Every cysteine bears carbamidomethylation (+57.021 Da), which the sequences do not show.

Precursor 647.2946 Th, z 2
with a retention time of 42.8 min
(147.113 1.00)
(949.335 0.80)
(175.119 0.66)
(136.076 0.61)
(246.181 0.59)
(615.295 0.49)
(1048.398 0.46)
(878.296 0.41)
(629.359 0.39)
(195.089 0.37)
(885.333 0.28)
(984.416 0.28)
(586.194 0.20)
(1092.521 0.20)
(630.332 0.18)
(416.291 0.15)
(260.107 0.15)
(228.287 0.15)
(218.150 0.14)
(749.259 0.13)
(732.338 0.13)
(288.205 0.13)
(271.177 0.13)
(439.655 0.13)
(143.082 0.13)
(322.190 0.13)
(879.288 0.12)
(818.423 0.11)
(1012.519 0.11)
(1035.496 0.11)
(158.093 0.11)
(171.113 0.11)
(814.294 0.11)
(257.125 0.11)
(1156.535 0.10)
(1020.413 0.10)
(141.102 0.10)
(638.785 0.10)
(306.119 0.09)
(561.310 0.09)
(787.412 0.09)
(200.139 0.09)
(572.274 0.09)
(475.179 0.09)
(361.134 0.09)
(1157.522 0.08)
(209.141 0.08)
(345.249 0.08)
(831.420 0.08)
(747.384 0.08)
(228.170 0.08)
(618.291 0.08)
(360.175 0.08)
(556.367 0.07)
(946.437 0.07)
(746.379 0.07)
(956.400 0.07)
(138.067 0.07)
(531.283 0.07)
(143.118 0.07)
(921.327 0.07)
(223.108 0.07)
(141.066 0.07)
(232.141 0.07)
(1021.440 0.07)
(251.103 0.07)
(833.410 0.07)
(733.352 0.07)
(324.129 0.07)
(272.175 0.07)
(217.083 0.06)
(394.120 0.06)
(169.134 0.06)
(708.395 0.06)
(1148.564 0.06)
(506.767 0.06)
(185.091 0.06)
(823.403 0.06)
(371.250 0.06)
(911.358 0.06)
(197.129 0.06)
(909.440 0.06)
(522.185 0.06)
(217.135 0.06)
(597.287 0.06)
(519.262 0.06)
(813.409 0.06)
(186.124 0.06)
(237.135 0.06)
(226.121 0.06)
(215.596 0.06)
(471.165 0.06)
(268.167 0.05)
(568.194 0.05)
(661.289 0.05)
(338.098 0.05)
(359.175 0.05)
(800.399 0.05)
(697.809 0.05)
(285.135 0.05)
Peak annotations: y1+ +K (147.113), y2+ +V (246.181), y3+ +V (345.249), y4+ +A (416.291), y6+ +YE (708.395), y10+ (1156.535), b2+ +HG (195.089), b3+ +E (324.129), b4+ +M[Oxidation] (471.165), b5+ +D (586.194), b6+ +Y (749.259), b7+ +E (878.296), b7++ (439.655), b8+ +A (949.335), b8++ (475.179), b9+ +V (1048.398), y2-H2O+ (228.170), y9-CH4SO+ (1035.496), y10-CH4SO+ (1092.521), b3-H2O+ (306.119), b8-CH4SO+ (885.333), a9+ (1020.413), precursor-CH4SO++ (615.295), precursor-NH3++ (638.785), imm. Y (136.076)
Possible identities:
1. HGEM[Oxidation]DYEAVVK (99%)
PTMs: oxidation on M4; Cleavages seen: 10 of 10; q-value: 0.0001; Protein: 26S proteasome regulatory ATPase subunit 10B (733024, Q1HPL0); Taxon: Bombyx mori; Precursor neutral mass: 1292.575 Da; Order not shown by the fragments: none

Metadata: Material from Bombyx mori was analysed. Recorded for this sample: material: whole animal; time: egg, freshly laid (white); stage: egg. Proteolysis: trypsin. Which instrument and fragmentation? Orbitrap Exploris 480 and HCD.